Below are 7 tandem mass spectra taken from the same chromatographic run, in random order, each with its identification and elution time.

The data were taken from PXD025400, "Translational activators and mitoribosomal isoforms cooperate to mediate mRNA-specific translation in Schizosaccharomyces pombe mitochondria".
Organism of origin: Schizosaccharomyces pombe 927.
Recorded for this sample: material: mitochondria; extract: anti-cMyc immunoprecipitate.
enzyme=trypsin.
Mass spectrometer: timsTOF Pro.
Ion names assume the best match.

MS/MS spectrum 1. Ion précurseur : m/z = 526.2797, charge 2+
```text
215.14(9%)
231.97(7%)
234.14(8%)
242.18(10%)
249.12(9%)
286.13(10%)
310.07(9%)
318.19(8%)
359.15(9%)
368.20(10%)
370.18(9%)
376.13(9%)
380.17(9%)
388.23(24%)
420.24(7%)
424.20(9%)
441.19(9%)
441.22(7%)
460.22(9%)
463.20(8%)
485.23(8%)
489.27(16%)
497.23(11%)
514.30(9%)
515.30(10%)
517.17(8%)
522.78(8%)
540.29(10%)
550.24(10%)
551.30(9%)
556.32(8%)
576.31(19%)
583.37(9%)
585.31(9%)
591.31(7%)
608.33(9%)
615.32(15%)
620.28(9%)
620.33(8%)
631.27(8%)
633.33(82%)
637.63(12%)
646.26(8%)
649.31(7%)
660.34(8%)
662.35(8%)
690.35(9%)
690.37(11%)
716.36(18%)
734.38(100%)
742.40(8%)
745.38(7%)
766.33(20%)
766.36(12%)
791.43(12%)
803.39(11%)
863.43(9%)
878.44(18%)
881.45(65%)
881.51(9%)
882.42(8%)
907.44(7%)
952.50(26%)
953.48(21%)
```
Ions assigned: 388.23 [y4]; 489.27 [y5]; 576.31 [y6]; 633.33 [y7]; 734.38 [y8]; 881.45 [y9]; 441.22 [y9++]; 952.50 [y10]; 615.32 [y7-H2O]; 716.36 [y8-H2O]; 863.43 [y9-H2O]
Top hit: VAFTGSTGVGR
Chance of being right: 0.99
RT: 43.4 min

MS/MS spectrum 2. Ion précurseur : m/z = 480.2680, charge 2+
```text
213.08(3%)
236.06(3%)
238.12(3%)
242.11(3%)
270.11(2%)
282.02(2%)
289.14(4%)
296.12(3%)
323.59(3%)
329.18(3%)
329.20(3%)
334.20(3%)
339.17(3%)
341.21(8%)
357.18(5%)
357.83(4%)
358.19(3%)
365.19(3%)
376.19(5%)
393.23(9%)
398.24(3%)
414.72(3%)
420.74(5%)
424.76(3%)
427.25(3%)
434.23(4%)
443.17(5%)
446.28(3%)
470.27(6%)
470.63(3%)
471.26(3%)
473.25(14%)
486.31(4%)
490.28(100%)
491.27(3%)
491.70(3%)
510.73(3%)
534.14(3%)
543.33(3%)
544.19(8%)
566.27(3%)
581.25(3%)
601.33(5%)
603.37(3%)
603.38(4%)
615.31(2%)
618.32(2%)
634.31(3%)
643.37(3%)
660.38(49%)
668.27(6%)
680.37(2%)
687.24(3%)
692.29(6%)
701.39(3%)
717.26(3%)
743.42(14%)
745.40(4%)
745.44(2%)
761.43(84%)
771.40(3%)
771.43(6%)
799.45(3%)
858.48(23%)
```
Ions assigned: 393.23 [y3]; 490.28 [y4]; 603.37 [y5]; 660.38 [y6]; 761.43 [y7]; 858.48 [y8]; 357.18 [b4]; 470.27 [b5]; 473.25 [y4-NH3]; 643.37 [y6-NH3]; 743.42 [y7-H2O]; 420.74 [y8-H2O++]; 339.17 [b4-H2O]; 329.18 [a4]; 471.26 [p-H2O++]
Top hit: TPTGIPFAR
Chance of being right: 0.99
RT: 57.2 min

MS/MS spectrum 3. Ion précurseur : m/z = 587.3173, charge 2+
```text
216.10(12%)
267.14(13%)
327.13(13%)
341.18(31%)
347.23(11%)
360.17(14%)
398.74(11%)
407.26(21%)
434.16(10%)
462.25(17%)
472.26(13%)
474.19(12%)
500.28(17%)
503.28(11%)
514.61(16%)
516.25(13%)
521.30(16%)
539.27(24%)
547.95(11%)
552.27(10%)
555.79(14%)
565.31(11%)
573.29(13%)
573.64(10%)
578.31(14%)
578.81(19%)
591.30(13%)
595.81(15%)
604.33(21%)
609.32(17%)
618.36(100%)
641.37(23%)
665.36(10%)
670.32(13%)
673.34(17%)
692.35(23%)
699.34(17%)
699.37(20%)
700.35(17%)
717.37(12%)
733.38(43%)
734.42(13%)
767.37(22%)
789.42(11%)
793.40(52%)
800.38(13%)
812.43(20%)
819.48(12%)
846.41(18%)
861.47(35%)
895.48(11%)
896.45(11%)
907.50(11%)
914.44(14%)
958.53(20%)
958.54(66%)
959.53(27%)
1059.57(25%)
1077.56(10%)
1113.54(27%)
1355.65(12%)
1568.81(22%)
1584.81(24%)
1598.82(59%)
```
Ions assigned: 407.26 [y3]; 521.30 [y4]; 618.36 [y5]; 733.38 [y6]; 861.47 [y7]; 958.53 [y8]; 1059.57 [y9]; 216.10 [b2]; 767.37 [b7]; 914.44 [b8]; 578.31 [p-H2O++]; 578.81 [p-NH3++]; 327.13 [internal DPN]; 341.18 [internal PKD]; 472.26 [internal PNFL]; 552.27 [internal PKDPN]; 699.34 [internal PKDPNF]
Top hit: NTPKDPNFLK
Chance of being right: 0.99
RT: 39.1 min

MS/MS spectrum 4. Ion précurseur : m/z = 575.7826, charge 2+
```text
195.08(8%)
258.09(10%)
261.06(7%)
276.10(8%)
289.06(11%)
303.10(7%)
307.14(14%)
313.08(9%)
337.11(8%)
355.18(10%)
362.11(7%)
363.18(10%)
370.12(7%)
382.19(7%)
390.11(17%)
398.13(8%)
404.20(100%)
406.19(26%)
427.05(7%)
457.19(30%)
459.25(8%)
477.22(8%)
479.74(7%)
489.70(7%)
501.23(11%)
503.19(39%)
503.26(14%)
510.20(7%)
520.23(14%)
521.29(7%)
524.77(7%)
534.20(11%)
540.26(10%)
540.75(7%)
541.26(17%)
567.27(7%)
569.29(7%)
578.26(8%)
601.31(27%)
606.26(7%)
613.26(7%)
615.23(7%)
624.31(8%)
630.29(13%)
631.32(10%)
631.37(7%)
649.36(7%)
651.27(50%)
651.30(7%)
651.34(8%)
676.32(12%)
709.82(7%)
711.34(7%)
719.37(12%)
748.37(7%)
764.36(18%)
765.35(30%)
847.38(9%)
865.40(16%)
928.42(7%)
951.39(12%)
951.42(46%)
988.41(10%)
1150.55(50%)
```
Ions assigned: 307.14 [y2]; 404.20 [y3]; 503.26 [y4]; 765.35 [y6]; 951.42 [y8]; 540.26 [y9++]; 501.23 [b5]; 630.29 [b6-H2O]; 567.27 [p-NH3++]; 1150.55 [p]
Top hit: AKGEDFVPC[Carbamidomethyl]K
Chance of being right: 0.99
RT: 34.4 min

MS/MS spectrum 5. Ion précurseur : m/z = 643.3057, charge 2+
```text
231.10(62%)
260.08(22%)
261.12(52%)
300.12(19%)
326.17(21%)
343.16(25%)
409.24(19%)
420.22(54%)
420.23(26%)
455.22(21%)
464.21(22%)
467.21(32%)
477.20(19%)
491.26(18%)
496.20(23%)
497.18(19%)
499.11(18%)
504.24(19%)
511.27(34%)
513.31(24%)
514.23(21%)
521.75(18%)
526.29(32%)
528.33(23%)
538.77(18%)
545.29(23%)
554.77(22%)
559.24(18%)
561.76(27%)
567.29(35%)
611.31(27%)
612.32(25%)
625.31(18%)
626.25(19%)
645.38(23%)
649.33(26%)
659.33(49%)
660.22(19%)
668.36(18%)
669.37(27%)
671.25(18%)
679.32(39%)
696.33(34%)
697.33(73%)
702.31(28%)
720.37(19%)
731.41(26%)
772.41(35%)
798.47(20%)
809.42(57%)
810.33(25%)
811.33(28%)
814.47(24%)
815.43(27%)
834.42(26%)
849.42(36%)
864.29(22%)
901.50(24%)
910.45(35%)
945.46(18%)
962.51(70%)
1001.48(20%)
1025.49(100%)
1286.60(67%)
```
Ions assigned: 420.22 [y4]; 567.29 [y5]; 696.33 [y6]; 809.42 [y7]; 910.45 [y8]; 1025.49 [y9]; 261.12 [b2]; 477.20 [b4]; 679.32 [y6-NH3]; 504.24 [y9-H2O++]; 526.29 [b5-CH4SO]; 611.31 [p-CH4SO++]
Top hit: LM[Oxidation]DTIEFSSAR
Chance of being right: 0.99
RT: 57.4 min

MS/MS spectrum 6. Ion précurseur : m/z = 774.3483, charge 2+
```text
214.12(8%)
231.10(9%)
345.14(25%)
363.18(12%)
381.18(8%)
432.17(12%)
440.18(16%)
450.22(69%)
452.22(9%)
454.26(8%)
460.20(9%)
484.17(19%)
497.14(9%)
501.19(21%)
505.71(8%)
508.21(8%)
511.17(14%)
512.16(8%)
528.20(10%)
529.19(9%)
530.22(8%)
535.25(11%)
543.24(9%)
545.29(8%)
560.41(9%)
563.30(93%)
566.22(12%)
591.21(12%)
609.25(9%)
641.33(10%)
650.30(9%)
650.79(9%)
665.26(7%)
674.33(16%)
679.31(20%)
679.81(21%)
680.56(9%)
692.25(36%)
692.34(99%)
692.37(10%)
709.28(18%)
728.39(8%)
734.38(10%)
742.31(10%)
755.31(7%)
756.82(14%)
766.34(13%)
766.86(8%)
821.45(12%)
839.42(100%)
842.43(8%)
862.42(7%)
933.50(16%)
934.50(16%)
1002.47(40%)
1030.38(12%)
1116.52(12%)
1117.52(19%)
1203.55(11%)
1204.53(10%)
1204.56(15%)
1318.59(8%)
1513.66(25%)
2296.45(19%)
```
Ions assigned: 363.18 [y3]; 450.22 [y4]; 563.30 [y5]; 692.34 [y6]; 839.42 [y7]; 1002.47 [y8]; 1116.52 [y9]; 1203.55 [y10]; 231.10 [b2]; 345.14 [b3]; 432.17 [b4]; 709.28 [b6]; 545.29 [y5-H2O]; 674.33 [y6-H2O]; 650.30 [y11-H2O++]; 650.79 [y11-NH3++]; 528.20 [b5-H2O]; 529.19 [b5-NH3]; 692.25 [b6-NH3]; 1204.56 [y10 isotope]
Top hit: TENSNYFEISSEK
Chance of being right: 0.99
RT: 55.9 min

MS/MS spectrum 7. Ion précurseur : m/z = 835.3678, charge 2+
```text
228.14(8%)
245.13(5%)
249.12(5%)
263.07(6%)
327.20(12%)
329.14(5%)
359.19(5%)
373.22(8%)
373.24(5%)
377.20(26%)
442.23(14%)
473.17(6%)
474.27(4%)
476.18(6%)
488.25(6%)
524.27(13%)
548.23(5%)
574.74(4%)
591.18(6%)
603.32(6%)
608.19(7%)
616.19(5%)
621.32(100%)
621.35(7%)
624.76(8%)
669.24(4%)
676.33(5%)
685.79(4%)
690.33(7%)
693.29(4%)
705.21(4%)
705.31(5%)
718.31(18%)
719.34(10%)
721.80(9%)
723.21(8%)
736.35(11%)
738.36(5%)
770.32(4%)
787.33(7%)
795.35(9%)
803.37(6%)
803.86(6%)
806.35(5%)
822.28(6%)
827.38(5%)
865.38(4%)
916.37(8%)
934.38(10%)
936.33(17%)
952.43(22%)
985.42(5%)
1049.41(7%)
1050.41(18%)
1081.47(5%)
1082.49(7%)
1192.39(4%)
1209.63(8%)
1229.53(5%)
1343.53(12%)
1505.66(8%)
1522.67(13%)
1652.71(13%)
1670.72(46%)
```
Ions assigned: 377.20 [y3]; 524.27 [y4]; 621.32 [y5]; 736.35 [y6]; 865.38 [y7]; 952.43 [y8]; 1081.47 [y9]; 1343.53 [y11]; 721.80 [y12++]; 228.14 [b2]; 327.20 [b3]; 442.23 [b4]; 718.31 [b6]; 934.38 [b8]; 1049.41 [b9]; 1522.67 [b13]; 359.19 [y3-H2O]; 603.32 [y5-H2O]; 770.32 [y13-NH3++]; 787.33 [b7-H2O]; 916.37 [b8-H2O]; 1229.53 [b11-CH4SO]; 1505.66 [b13-NH3]; 803.37 [p-CH4SO++]; 263.07 [internal DM[Oxidation]]; 329.14 [internal NVD]; 373.22 [internal PFK]; 474.27 [internal PFKT]; 476.18 [internal NVDM[Oxidation]]; 488.25 [internal DPFK]
Top hit: INVDM[Oxidation]ESEDPFKTE
Chance of being right: 0.99
RT: 62.2 min